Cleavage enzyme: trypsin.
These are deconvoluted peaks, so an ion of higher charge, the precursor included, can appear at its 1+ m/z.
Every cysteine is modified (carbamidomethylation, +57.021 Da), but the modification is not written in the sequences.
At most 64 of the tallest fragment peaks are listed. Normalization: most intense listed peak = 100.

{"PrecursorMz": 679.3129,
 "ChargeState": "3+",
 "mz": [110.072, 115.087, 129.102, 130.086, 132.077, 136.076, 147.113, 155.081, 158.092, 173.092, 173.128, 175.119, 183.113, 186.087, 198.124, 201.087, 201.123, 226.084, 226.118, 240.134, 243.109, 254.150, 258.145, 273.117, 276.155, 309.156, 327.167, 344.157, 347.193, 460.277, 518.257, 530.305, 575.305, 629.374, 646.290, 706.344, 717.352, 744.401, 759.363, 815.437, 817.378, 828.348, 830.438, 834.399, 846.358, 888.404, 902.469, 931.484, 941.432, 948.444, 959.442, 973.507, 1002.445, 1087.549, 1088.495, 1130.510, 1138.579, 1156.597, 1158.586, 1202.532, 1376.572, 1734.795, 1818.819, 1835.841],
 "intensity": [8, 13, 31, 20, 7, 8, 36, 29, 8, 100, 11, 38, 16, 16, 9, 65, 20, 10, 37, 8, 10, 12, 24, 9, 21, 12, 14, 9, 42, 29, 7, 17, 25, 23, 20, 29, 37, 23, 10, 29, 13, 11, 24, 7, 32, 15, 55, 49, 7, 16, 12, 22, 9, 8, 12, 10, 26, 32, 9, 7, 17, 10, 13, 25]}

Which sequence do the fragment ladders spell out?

Precursor neutral mass is 2034.917 Da (m/z 679.3129, charge state 3+).

y ions: C-terminus first, starting mass water plus a proton (19.018):
y1 147.113: +128.095 = K
y2 276.155: +129.042 = E
y3 347.193: +71.038 = A
y4 460.277: +113.084 = L/I
y5 575.305: +115.028 = D
y6 706.344: +131.039 = M
y7 834.399: +128.055 = Q
y8 948.444: +114.045 = N
y 1734.795: +786.351 = a stretch that the mass alone does not identify
y 1835.841: +101.046 = T
End of the y ladder to MH+: 200.08 = a gap, perhaps A + E

b series, read from the N-terminus, beginning at a proton (1.007):
b2 201.087: +200.080 = a gap, perhaps A + E
b 846.358: +645.271 = a stretch that the mass alone does not identify
b 959.442: +113.084 = L/I
b 1088.495: +129.053 = E
b 1202.532: +114.037 = N

Given the precursor mass, the b ion at 846.358 and the y ion at 1734.795 break bonds that are 544.22 apart: a stretch that the mass alone does not identify

Reading, N- to C-terminus: (200.080 Da)T(544.22 Da)LENQMDLAEK (unresolved stretches are given as masses). L stands for leucine or isoleucine, which have the same mass.

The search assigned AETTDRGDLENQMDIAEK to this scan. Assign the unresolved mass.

- AE: calculated 200.080, observed 200.080
- TDRGD: calculated 544.224, observed 544.22
Calculated mass 2034.916 Da; observed 2034.917 Da.

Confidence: secure
Explained peaks: {"y1-H2O": 129.102, "y1-NH3": 130.086, "y1": 147.113, "a2": 173.092, "b2": 201.087, "int NQ": 243.109, "y2-H2O": 258.145, "y2": 276.155, "y3": 347.193, "y4": 460.277, "y5": 575.305, "y6": 706.344, "y14++": 817.378, "b8-H2O": 828.348, "y7": 834.399, "b8": 846.358, "b9-H2O": 941.432, "y8": 948.444, "b9": 959.442, "b10": 1088.495, "b11": 1202.532, "y15": 1734.795, "y16-NH3": 1818.819, "y16": 1835.841}